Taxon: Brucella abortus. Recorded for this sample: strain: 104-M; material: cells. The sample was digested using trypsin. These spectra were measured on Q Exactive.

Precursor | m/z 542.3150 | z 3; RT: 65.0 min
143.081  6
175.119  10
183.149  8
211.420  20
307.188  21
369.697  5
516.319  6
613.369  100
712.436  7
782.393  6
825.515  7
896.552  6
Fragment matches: {"175.119": "y1 +R", "516.319": "y4 +LVE", "613.369": "y5 +P", "307.188": "y5^2", "712.436": "y6 +V", "825.515": "y7 +L", "896.552": "y8 +A", "143.081": "b2 +AA", "782.393": "b9-H2O"}
Sequence: AASVGETIALVPLVER, probability 90%
Modified residues: none
Theoretical neutral mass: 1623.9196 Da
Mass error: +2.2 ppm
Intensity explained: 84%
Backbone bonds with an ion: 7 of 15
Taxon: Brucella abortus
Precursor neutral mass: 1623.923 Da
Residues the ladder does not order: S3-I8, L13-E15